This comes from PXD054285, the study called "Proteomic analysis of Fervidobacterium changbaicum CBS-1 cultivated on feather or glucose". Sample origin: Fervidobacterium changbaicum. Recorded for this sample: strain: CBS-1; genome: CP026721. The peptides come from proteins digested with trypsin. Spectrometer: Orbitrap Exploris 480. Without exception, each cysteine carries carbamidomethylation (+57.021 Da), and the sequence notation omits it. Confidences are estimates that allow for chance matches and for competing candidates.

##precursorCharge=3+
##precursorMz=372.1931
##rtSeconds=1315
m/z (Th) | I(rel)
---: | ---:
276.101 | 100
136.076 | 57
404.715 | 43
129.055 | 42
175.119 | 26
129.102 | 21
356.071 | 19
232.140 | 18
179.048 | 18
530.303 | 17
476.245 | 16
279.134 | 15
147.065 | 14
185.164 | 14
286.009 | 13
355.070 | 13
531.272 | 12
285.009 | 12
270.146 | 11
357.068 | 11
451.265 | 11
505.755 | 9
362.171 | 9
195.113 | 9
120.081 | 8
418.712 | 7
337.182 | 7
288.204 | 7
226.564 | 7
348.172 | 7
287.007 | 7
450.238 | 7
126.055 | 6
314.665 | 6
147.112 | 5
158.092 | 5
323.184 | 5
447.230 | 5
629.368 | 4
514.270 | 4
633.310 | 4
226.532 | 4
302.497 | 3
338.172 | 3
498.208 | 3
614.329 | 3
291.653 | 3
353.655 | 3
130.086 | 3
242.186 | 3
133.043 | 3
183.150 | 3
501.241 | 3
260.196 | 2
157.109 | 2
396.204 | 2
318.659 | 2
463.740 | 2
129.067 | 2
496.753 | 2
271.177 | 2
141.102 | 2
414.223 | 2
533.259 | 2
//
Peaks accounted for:
  175.119 y1
  288.204 y2
  451.265 y3
  614.329 y4
  450.238 y6^2
  514.270 y7^2
  501.241 b4
  157.109 y1-H2O
  158.092 y1-NH3
  271.177 y2-NH3
  505.755 y7-NH3^2
  136.076 imm Y
Ranked matches: {"SQREYYLR": "99%"}
Modifications: none
Monoisotopic mass: 1113.5567 Da
Matched intensity: 20%
Backbone bonds with an ion: 6 of 7
Protein match: Lon protease (lon, A0ABX5QTJ4)
Precursor neutral mass: 1113.557 Da